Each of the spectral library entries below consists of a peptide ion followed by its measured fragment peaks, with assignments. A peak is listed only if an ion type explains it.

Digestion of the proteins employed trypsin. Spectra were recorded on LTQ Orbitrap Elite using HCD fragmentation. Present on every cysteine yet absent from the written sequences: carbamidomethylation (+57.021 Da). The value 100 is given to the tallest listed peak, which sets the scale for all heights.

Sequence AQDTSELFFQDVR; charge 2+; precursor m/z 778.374
120.080	50	immonium F
175.118	48	y1
183.076	27	b2-NH3
200.103	36	b2
274.186	51	y2
315.130	24	b3
664.336	46	y5
811.404	88	y6
924.491	59	y7
1053.552	43	y8
1140.560	68	y9
1241.617	59	y10
1356.637	100	y11
How sure: 99%

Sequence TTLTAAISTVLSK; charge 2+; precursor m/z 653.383
129.102	9	y1-H2O
130.086	10	y1-NH3
173.091	5	internal TA
173.127	9	internal IS-CO
175.106	22	a2
183.112	6	internal IS-H2O
185.092	31	b2-H2O
187.144	12	internal TL-CO
197.128	7	internal TL-H2O
201.122	9	internal IS
203.102	38	b2
215.138	15	internal TL
234.144	14	y2
298.175	43	b3-H2O
316.186	8	b3
347.228	16	y3
357.214	5	internal LTAA
399.225	13	b4-H2O
417.236	10	b4
446.296	7	y4
470.256	10	b5-H2O
488.268	6	b5
541.295	7	b6-H2O
543.328	6	y11-H2O 2+
547.345	10	y5
559.308	6	b6
634.377	42	y6
644.376	11	p-H2O 2+
672.395	6	b7
747.458	50	y7
818.497	75	y8
889.532	79	y9
990.580	100	y10
1103.665	52	y11
How sure: 99%

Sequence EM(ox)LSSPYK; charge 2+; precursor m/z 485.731
129.101	21	y1-H2O
130.086	11	y1-NH3
136.075	23	immonium Y
147.113	23	y1
173.129	7	internal LS-CO
201.121	7	internal LS
213.086	12	b2-CH4SO
233.127	8	internal PY-CO
259.074	74	b2-H2O
261.123	6	internal PY
277.084	19	b2
310.175	12	y2
372.158	18	b3-H2O
407.227	45	y3
453.731	6	p-CH4SO 2+
494.261	29	y4
581.291	73	y5
676.368	6	y6-H2O
694.376	100	y6
806.342	6	b7-H2O
How sure: 99%